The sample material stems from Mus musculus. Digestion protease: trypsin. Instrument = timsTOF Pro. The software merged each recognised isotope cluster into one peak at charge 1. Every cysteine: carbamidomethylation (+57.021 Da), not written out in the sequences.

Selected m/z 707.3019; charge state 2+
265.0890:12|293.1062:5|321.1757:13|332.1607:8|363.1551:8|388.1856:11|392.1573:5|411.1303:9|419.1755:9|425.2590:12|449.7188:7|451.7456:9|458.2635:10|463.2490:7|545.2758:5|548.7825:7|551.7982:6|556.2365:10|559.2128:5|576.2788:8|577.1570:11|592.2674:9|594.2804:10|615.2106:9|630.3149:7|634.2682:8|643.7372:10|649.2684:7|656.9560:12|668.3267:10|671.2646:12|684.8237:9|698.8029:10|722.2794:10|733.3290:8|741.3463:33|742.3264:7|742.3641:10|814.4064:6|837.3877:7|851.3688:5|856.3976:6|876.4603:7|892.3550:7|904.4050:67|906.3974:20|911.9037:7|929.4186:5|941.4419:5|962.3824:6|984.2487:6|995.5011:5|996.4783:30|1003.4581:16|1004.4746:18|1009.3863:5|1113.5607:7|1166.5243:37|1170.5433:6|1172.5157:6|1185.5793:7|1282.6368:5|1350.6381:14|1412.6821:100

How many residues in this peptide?
Residue count: 11.

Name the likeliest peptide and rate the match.
1. SCYVYEYQSSK | 0.99

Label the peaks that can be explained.
321.1757: y3; 411.1303: b3; 594.2804: y5-18; 698.8029: precursor-17^2+; 741.3463: y6; 904.4050: y7; 1003.4581: y8; 1166.5243: y9

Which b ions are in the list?
b3.

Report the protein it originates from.
Ppnx protein (4930519F16Rik, Q8K3S1), residues 151 to 161 (not unique: other genes encoding it, 1).

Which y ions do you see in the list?
y3, y6, y7, y8 and y9.

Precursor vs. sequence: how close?
Error -1.8 ppm vs. calculated m/z 707.3032.